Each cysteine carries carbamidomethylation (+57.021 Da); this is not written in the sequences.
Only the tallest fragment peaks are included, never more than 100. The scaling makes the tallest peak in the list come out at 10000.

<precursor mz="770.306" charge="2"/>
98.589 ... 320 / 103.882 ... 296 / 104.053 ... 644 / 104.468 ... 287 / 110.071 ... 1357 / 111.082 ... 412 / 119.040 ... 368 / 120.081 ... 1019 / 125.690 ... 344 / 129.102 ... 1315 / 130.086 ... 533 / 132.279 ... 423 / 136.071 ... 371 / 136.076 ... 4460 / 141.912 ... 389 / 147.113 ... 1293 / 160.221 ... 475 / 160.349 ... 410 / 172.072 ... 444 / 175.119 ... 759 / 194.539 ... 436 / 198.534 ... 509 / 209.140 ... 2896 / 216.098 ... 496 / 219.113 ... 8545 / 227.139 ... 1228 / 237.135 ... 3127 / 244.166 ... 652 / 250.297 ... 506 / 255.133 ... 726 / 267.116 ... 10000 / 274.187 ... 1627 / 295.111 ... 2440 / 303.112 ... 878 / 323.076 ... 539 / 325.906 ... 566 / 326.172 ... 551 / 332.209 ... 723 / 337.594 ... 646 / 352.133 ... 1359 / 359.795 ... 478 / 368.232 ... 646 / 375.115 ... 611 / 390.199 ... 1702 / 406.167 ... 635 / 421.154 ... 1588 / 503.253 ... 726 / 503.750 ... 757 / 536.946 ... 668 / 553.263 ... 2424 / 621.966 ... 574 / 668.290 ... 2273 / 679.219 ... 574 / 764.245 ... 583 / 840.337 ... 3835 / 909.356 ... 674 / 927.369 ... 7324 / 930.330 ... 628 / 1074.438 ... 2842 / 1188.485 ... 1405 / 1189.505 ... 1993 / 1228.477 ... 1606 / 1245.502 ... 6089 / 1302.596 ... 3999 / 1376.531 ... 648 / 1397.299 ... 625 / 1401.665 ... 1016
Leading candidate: YMGNFSGDN[+0.9840]YNEK - near certain, 99%
Mods: deamidation on N9
Share of listed intensity explained: 55%
Stretches of unproven order: G7-D8, N11-E12
Ions assigned: 104.053 is imm(M) | 120.081 is imm(F) | 129.102 is y1-H2O | 130.086 is y1-NH3 | 136.076 is imm(Y) | 147.113 is y1 | 172.072 is int. GN | 267.116 is a2 | 295.111 is b2 | 303.112 is int. MGN | 352.133 is b3 | 375.115 is int. SGDN[+0.9840] | 390.199 is y3 | 553.263 is y4 | 668.290 is y5 | 840.337 is y7 | 909.356 is y8-H2O | 927.369 is y8 | 1074.438 is y9 | 1188.485 is y10 | 1228.477 is y11-NH3 | 1245.502 is y11 | 1376.531 is y12

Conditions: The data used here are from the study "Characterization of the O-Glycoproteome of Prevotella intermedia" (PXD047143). Species sampled: Prevotella intermedia ATCC 25611 = DSM 20706. Conditions of this sample: strain: ATCC 25611. Peptides were generated by digestion with trypsin. Instrument of acquisition: Orbitrap Fusion Lumos.